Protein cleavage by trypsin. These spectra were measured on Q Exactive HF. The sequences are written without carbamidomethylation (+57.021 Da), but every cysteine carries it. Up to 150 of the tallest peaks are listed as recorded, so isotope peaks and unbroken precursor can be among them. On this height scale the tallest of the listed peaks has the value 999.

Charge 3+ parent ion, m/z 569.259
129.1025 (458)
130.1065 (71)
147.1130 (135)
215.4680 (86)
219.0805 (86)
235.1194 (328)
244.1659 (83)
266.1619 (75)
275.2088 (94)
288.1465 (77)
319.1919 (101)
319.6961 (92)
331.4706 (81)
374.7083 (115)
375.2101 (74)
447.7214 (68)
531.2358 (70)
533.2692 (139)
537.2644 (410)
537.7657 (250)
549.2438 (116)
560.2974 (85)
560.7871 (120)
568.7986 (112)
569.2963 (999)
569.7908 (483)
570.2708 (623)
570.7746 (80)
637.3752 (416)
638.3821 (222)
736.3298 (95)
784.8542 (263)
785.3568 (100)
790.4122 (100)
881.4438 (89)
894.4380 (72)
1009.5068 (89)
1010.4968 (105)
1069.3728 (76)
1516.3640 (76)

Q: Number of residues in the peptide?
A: It has 15 residues.

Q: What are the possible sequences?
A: HPAEGGM[Oxidation]EDEPQHKK
P(correct): 0.99

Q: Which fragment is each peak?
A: 147.1130 = y1 | 275.2088 = y2 | 637.3752 = y5 | 319.1919 = y5²⁺ | 881.4438 = y7 | 1010.4968 = y8 | 736.3298 = y13²⁺ | 784.8542 = y14²⁺ | 235.1194 = b2 | 549.2438 = b6 | 1069.3728 = b10 | 129.1025 = y1-H2O | 374.7083 = y6-H2O²⁺ | 288.1465 = b3-H2O | 531.2358 = b6-H2O | 266.1619 = int HK | 130.1065 = y1-H2O isotope | 375.2101 = y6-H2O²⁺ isotope | 638.3821 = y5 isotope | 785.3568 = y14²⁺ isotope